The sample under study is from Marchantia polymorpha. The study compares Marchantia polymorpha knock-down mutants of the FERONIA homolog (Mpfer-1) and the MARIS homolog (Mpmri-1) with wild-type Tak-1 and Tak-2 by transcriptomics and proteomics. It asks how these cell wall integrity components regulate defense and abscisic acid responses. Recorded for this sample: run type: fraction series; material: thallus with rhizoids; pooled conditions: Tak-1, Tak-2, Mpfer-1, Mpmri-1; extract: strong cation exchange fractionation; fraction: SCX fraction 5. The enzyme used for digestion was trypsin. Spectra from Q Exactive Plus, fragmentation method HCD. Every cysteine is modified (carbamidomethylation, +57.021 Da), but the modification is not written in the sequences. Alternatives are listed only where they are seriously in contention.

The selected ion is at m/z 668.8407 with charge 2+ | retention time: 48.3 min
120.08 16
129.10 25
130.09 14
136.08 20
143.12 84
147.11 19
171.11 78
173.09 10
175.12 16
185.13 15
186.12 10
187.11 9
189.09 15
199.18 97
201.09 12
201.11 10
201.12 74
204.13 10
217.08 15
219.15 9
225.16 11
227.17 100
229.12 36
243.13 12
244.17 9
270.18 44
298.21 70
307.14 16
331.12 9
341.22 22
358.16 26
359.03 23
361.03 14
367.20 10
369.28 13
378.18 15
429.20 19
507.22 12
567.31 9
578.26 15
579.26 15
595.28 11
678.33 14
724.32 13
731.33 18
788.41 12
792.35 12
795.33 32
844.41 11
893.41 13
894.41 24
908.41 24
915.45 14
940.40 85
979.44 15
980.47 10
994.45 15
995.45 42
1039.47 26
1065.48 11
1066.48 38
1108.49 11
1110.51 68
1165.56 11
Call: LLAVSEENNYGK
Estimated confidence: confident, 99%
Molecular formula: C58H93N15O21
Calculated monoisotopic mass: 1335.6670 Da
Intensity explained: 38%
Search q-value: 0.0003
Fragment annotation:
120.08 16 none
129.10 25 y1-18
130.09 14 y1-17
136.08 20 immonium Y
143.12 84 none
147.11 19 y1
171.11 78 none
173.09 10 none
175.12 16 none
185.13 15 none
186.12 10 y2-18
187.11 9 y2-17
189.09 15 none
199.18 97 a2
201.09 12 none
201.11 10 none
201.12 74 none
204.13 10 y2
217.08 15 none
219.15 9 none
225.16 11 none
227.17 100 b2
229.12 36 none
243.13 12 none
244.17 9 none
270.18 44 none
298.21 70 b3
307.14 16 none
331.12 9 none
341.22 22 none
358.16 26 none
359.03 23 none
361.03 14 none
367.20 10 y3
369.28 13 none
378.18 15 none
429.20 19 none
507.22 12 none
567.31 9 none
578.26 15 y5-17
579.26 15 none
595.28 11 y5
678.33 14 none
724.32 13 y6
731.33 18 none
788.41 12 none
792.35 12 none
795.33 32 none
844.41 11 none
893.41 13 none
894.41 24 none
908.41 24 none
915.45 14 none
940.40 85 y8
979.44 15 none
980.47 10 none
994.45 15 none
995.45 42 none
1039.47 26 y9
1065.48 11 none
1066.48 38 none
1108.49 11 none
1110.51 68 y10
1165.56 11 none
Probably co-isolated: DIEAIEQSM[Oxidation]ER, charge 2, m/z 668.81; its peaks: y1 175.12, b2 229.12, b3 358.16, b4 429.20, y6 795.33, y7 908.41, y9 1108.49